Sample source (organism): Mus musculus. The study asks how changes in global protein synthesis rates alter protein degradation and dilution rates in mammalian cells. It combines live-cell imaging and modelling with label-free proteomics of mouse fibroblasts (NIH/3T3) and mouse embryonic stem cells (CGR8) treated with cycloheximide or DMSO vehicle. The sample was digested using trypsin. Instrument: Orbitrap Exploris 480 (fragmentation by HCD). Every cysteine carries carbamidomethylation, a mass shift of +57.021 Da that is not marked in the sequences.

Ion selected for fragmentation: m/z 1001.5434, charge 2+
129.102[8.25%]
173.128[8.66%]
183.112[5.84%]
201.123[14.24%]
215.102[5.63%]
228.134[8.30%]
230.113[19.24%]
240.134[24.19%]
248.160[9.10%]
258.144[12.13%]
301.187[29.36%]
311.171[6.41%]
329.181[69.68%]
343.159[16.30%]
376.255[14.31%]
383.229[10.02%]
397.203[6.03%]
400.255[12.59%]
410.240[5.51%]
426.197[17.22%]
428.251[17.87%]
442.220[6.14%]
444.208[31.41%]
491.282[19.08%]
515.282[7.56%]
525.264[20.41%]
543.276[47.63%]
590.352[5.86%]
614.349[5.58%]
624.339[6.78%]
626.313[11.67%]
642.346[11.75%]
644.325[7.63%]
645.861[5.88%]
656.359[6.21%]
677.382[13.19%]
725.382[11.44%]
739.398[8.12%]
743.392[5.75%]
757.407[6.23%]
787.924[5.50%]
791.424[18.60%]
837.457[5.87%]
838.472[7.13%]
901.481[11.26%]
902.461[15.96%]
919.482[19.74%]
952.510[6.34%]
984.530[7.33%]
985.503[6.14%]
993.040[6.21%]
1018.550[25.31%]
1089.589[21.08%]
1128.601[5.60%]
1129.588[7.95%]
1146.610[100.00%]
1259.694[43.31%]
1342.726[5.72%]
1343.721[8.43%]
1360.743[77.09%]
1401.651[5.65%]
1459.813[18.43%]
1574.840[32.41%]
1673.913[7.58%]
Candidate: VTGAVDVTLGAVQNSVDKTK 99%
Molecular formula: C85H148N24O31; Calculated monoisotopic mass: 2001.0742 Da; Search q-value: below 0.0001; Observed mass: 2001.072 Da; Order not shown by the fragments: V1-T2, T19-K20
Annotated peaks: 129.102 is y1-H2O, 173.128 is a2, 183.112 is b2-H2O, 201.123 is b2, 215.102 is internal-VD, 228.134 is internal-VQ, 230.113 is internal-TGA, 240.134 is b3-H2O, 248.160 is y2, 258.144 is b3, 301.187 is a4, 311.171 is b4-H2O, 329.181 is b4, 343.159 is internal-GAVD, 376.255 is y3, 400.255 is a5, 410.240 is b5-H2O, 428.251 is b5, 491.282 is y4, 515.282 is a6, 525.264 is b6-H2O, 543.276 is b6, 590.352 is y5, 614.349 is a7, 624.339 is b7-H2O, 642.346 is b7, 677.382 is y6, 725.382 is b8-H2O, 743.392 is b8, 787.924 is y15++, 791.424 is y7, 837.457 is y16++, 838.472 is b9-H2O, 901.481 is y18++, 902.461 is y8-NH3, 919.482 is y8, 984.530 is b11, 1018.550 is y9, 1089.589 is y10, 1128.601 is y11-H2O, 1129.588 is y11-NH3, 1146.610 is y11, 1259.694 is y12, 1342.726 is y13-H2O, 1343.721 is y13-NH3, 1360.743 is y13, 1459.813 is y14, 1574.840 is y15, 1673.913 is y16